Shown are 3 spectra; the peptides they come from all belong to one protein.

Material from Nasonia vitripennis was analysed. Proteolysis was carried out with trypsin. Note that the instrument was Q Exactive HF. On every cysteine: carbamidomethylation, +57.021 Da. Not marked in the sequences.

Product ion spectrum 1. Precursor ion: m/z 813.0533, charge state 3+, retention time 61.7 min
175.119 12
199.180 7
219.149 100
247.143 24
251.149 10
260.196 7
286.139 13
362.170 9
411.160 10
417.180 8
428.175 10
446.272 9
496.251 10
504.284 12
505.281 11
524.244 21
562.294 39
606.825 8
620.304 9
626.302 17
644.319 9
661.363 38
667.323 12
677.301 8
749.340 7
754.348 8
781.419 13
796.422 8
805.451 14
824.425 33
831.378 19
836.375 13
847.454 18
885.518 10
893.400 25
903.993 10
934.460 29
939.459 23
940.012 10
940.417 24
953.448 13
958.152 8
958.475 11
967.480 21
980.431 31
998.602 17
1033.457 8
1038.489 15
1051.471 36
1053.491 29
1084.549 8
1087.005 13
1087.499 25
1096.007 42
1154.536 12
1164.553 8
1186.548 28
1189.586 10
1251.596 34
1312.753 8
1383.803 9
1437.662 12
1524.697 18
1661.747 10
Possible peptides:
1. FVDGLMIHSGEPTNDYVNTATR	confident, 99%
Interpreted peaks: y1 at 175.119, a2 at 219.149, b2 at 247.143, internal IH at 251.149, internal DGL at 286.139, b3 at 362.170, internal HSGE at 411.160, internal DGLM at 417.180, internal PTND at 428.175, y5 at 562.294, y11^2 at 626.302, y6 at 661.363, y7 at 824.425, y15^2 at 831.378, y8 at 939.459, y17^2 at 953.448, y19^2 at 1038.489, y9 at 1053.491, y20-H2O^2 at 1087.005, y20-NH3^2 at 1087.499, y20^2 at 1096.007, y10 at 1154.536, b11 at 1186.548, y11 at 1251.596, y13 at 1437.662, y14 at 1524.697, y15 at 1661.747

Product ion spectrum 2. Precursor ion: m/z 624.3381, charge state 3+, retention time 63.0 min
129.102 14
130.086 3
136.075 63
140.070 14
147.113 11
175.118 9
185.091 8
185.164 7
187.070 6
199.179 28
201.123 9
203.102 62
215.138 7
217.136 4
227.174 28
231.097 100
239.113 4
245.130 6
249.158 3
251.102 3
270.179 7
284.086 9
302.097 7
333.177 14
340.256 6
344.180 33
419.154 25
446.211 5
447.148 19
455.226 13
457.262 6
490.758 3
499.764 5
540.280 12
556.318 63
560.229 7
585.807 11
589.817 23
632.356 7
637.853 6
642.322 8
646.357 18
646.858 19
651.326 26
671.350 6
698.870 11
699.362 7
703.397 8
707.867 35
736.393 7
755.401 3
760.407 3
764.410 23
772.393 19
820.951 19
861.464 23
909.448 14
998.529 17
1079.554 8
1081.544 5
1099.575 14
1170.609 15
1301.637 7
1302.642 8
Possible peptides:
1. TEIILMATHTQSVLGEK	confident, 99%
Interpreted peaks: y1-H2O at 129.102, y1-NH3 at 130.086, y1 at 147.113, internal II-CO at 199.179, a2 at 203.102, internal LM-CO at 217.136, internal II at 227.174, b2 at 231.097, internal TH at 239.113, internal LM at 245.130, internal VLG at 270.179, y3 at 333.177, internal IIL at 340.256, b3 at 344.180, b4 at 457.262, y9-H2O^2 at 490.758, y9^2 at 499.764, y11^2 at 585.807, y6 at 632.356, y12-H2O^2 at 642.322, y12^2 at 651.326, y13-H2O^2 at 698.870, y13-NH3^2 at 699.362, y13^2 at 707.867, y14-H2O^2 at 755.401, y7 at 760.407, y14^2 at 764.410, y15^2 at 820.951, y8 at 861.464, y9 at 998.529, y10-H2O at 1081.544, y10 at 1099.575, y11 at 1170.609, y12 at 1301.637, y12 isotope at 1302.642
Probable second peptide in the scan: EGDYLIVGLHTDPAVNR/3 at m/z 623.65, with y1 at 175.118, b2 at 187.070, b3 at 302.097, y5 at 556.318, y7 at 772.393, y8 at 909.448, y10 at 1079.554

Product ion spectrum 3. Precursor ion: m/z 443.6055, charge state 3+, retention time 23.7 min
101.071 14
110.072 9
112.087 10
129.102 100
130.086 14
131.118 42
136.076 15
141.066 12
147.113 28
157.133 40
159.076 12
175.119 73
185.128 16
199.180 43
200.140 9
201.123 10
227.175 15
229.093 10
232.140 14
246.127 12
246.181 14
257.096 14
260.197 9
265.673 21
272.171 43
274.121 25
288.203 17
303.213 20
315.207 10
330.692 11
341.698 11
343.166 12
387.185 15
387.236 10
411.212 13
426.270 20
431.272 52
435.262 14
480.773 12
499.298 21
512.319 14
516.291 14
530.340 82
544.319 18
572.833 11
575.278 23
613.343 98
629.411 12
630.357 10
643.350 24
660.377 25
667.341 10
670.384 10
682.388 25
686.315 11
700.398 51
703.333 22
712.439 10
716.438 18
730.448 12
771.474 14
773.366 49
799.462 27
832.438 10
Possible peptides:
1. IRELTSVVQKR	confident, 99%
Interpreted peaks: imm. Q at 101.071, imm. R-NH3 at 112.087, y1 at 175.119, y4^2 at 265.673, y2 at 303.213, y5^2 at 315.207, b6-H2O^2 at 341.698, y3 at 431.272, b4 at 512.319, y4 at 530.340, y5 at 629.411, b6-H2O at 682.388, b6 at 700.398, y6 at 716.438, a7 at 771.474, b7 at 799.462

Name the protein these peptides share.
40S ribosomal protein S3 (100114225, A0A7M7GAL4).

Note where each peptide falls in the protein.
TEIILMATHTQSVLGEK (47-63), IRELTSVVQKR (67-77), FVDGLMIHSGEPTNDYVNTATR (153-174).

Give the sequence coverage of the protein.
50 of 242 residues covered (21%).